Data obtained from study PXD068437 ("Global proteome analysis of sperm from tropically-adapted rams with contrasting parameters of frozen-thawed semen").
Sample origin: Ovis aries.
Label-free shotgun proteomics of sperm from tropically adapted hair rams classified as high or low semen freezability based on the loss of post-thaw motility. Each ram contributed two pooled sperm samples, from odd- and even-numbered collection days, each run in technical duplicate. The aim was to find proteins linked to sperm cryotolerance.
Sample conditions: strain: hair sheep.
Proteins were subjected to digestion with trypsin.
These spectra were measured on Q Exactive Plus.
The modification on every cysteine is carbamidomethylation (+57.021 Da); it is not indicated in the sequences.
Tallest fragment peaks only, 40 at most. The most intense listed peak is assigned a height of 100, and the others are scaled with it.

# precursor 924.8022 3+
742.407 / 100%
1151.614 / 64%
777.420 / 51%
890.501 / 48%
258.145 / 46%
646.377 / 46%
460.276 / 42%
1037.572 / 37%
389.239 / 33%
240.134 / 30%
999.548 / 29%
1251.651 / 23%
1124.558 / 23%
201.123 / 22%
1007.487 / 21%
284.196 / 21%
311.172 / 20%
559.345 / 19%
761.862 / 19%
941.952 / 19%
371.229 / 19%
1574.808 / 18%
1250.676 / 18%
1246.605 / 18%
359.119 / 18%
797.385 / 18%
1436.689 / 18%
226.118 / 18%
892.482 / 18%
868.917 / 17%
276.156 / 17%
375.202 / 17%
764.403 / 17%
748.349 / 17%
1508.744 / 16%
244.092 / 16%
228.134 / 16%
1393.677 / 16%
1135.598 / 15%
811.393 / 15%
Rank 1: GLLSQQHQDKEEEVNFLMSVALEK
Confidence: high
Lower-ranked matches: none in contention
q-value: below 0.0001
Matched peaks:
201.123: internal LS
244.092: internal QD
258.145: y2-H2O
276.156: y2
284.196: b3
371.229: b4
375.202: internal NFL
389.239: y3
460.276: y4
559.345: y5
646.377: y6
761.862: b13 2+
764.403: b7
777.420: y7
811.393: b14 2+
890.501: y8
941.952: b16 2+
1007.487: b9
1037.572: y9
1135.598: b10
1151.614: y10
1246.605: b11-H2O
1250.676: y11
1393.677: b12